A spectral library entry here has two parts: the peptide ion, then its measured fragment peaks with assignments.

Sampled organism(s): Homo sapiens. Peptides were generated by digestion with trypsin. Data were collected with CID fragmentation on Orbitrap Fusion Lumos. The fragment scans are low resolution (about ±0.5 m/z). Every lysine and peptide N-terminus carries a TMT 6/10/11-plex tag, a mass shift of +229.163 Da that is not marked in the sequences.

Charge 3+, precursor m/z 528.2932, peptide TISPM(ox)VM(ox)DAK
BEGIN PEAKS
230.08 <2>
245.12 <3>
247.13 <2>
263.13 <4>
305.68 <2>
331.22 <3> "b1"
334.11 <2>
346.33 <5>
355.28 <26> "y4^2"
362.13 <3>
376.24 <42> "y1"
377.20 <4> "y1+i"
379.24 <3>
388.31 <26> "b5^2"
395.86 <4>
404.81 <31> "y5^2"
405.82 <2>
423.77 <8>
428.95 <2>
437.84 <51> "b6^2"
444.28 <13> "b2"
447.29 <30> "y2"
448.27 <5> "y2+i"
456.80 <2>
479.24 <4>
491.26 <2>
494.93 <14>
496.27 <2>
501.19 <9>
503.34 <3> "a3"
506.43 <2>
507.06 <55>
507.88 <3>
511.29 <100> "b7^2"
512.13 <6>
513.28 <6> "b3-H2O"
516.38 <6>
517.67 <4>
519.37 <3>
522.31 <7>
536.82 <3>
544.34 <3> "y3-H2O"
545.62 <2>
559.68 <3>
561.34 <3>
562.30 <65> "y3"
563.32 <10> "y3+i"
568.86 <33> "b8^2"
569.86 <3>
572.24 <3>
595.27 <5>
604.47 <40> "b9^2"
606.24 <8>
607.29 <2>
691.34 <4> "y4-H2O"
693.34 <2>
709.38 <29> "y4"
710.32 <5> "y4+i"
775.43 <34> "b5"
776.36 <8> "b5+i"
808.42 <7> "y5"
809.35 <2> "y5+i"
874.50 <23> "b6"
875.48 <5> "b6+i"
END PEAKS
Conf.: 99%